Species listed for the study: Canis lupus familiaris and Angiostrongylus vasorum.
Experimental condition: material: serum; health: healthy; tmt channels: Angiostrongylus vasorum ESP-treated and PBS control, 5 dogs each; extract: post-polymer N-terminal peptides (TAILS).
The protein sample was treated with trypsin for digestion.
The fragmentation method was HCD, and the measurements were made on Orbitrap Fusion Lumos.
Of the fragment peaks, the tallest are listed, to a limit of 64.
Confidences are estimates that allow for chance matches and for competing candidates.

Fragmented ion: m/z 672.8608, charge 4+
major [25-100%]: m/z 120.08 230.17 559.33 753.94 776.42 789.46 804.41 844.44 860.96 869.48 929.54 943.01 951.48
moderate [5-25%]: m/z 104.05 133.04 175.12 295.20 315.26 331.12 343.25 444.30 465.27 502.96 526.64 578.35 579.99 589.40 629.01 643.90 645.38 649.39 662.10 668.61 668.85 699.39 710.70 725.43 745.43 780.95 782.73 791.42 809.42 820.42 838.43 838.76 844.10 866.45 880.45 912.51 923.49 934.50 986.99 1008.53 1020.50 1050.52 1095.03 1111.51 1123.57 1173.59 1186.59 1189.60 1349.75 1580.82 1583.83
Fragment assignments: 175.12 = y1 +R, 589.40 = y3 +GK[+229.1629], 295.20 = y3 2+, 929.54 = y6 +PNE, 465.27 = y6 2+, 643.90 = y7 2+ +K[+229.1629], 725.43 = y8 2+ +Y, 753.94 = y9 2+ +G, 502.96 = y9 3+, 789.46 = y10 2+ +A, 526.64 = y10 3+, 869.48 = y11 2+ +C[+57.0215], 579.99 = y11 3+, 943.01 = y12 2+ +F, 629.01 = y12 3+, 1008.53 = y13 2+ +M, 710.70 = y14 3+ +N, 1173.59 = y16 2+ +TD, 782.73 = y16 3+, 343.25 = b1 +[+229.1629]-I, 444.30 = b2 +T, 559.33 = b3 +D, 804.41 = b5 +NM, 951.48 = b6 +F, 1111.51 = b7 +C[+57.0215], 880.45 = b11 2+, 1050.52 = b14 2+ +PNE, 912.51 = y6-NH3, 745.43 = y9-NH3 2+, 780.95 = y10-NH3 2+, 860.96 = y11-NH3 2+, 934.50 = y12-NH3 2+, 315.26 = a1, 776.42 = a5, 923.49 = a6, 668.61 = precursor-NH3 4+, 331.12 = int. TDN, 578.35 = int. GYK[+229.1629], 649.39 = int. AGYK[+229.1629], 104.05 = imm(M), 120.08 = imm(F), 133.04 = imm(C(cam)), 230.17 = cleaved tag, 668.85 = precursor-NH3 4+ iso1
Best hit: [+229.1629]-ITDNMFC[+57.0215]AGYK[+229.1629]PNEGK[+229.1629]R [99%]
Formula: C109[13C]12H193N28[15N]3O33S2
Precursor error: +0.3 ppm
Bonds covered: 13 of 16
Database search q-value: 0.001
Protein: Prothrombin (F2, A0A8C0SEK6)
Residues: 558-574
Observed mass: 2687.414 Da
Order not fixed by the main ion series: P12-E14, G15-K16